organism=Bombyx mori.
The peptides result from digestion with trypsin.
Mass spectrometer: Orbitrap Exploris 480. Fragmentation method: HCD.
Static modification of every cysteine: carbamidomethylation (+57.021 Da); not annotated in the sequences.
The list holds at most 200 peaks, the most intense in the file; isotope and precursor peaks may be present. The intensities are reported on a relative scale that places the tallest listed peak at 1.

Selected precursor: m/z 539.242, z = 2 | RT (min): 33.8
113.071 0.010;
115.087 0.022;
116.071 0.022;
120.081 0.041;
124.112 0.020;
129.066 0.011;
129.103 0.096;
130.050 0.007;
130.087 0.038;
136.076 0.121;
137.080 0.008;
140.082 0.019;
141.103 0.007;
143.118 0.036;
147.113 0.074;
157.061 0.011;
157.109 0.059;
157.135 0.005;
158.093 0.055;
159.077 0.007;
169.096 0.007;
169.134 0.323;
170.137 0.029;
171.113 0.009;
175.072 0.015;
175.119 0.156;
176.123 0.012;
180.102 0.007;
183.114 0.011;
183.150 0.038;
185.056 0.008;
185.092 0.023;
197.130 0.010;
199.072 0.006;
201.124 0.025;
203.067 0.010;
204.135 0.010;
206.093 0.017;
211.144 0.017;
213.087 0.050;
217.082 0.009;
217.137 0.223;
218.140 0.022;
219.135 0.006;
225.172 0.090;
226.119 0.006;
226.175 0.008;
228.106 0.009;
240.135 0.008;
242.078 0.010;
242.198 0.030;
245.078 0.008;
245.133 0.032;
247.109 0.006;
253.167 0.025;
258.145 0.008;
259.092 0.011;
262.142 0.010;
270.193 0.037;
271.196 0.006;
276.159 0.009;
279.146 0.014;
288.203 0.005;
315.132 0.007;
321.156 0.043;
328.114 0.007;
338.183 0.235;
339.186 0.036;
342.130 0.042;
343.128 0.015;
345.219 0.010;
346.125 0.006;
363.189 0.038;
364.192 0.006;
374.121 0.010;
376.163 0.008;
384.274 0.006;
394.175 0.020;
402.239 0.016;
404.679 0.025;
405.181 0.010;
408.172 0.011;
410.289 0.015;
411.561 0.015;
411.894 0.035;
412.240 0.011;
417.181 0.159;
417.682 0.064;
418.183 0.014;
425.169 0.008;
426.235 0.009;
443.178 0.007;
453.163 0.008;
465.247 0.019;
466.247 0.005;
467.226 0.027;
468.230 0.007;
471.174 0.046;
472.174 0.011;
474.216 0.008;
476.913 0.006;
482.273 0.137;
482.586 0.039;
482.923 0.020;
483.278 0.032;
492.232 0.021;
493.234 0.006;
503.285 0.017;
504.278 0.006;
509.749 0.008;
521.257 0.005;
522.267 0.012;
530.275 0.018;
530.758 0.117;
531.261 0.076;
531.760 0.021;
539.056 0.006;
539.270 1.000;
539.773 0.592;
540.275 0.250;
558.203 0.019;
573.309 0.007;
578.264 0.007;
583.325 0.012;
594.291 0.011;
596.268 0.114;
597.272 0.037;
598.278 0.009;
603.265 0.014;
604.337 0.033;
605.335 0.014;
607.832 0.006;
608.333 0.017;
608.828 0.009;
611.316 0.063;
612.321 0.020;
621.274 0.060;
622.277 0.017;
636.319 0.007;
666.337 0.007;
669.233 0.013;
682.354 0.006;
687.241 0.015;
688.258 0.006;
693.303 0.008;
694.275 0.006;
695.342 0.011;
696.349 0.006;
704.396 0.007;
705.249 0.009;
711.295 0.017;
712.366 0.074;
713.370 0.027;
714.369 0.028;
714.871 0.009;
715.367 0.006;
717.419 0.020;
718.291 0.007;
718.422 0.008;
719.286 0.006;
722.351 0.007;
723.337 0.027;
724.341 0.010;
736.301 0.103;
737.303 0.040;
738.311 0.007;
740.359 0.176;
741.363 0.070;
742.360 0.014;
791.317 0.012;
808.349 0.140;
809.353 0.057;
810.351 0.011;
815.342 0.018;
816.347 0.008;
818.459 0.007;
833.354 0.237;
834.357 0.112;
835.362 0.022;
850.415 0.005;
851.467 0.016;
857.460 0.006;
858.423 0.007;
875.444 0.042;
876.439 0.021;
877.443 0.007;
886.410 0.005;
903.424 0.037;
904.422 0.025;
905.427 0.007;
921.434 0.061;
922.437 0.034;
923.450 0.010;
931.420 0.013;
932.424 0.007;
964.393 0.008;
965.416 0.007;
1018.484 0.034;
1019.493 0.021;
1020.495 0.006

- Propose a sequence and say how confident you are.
  LMPDEESEK (confident)

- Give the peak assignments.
  y1-18 at 129.103, y1-17 at 130.087, y1 at 147.113, a2 at 217.137, a2 iso1 at 218.140, b2 at 245.133, y2-18 at 258.145, y2 at 276.159, int. EES-18 at 328.114, int. PDE at 342.130, int. EES at 346.125, y3 at 363.189, y3 iso1 at 364.192, int. DEE at 374.121, y7-18(2+) at 408.172, y7(2+) at 417.181, y7(2+) iso1 at 417.682, y7(2+) iso2 at 418.183, int. PDEE at 471.174, int. PDEE iso1 at 472.174, y4 at 492.232, y4 iso1 at 493.234, int. PDEES at 558.203, y5-18 at 603.265, y5 at 621.274, y5 iso1 at 622.277, y6-18 at 718.291, y6 at 736.301, y6 iso1 at 737.303, y6 iso2 at 738.311, y7-18 at 815.342, y7-18 iso1 at 816.347, y7 at 833.354, y7 iso1 at 834.357, y7 iso2 at 835.362, y8 at 964.393

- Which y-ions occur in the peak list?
  y1, y2, y3, y4, y5, y6, y7 and y8.

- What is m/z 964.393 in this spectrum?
  The ion observed at m/z 964.393 is y8. It represents the last 8 residues (MPDEESEK), charge 1+.

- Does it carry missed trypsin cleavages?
  None present.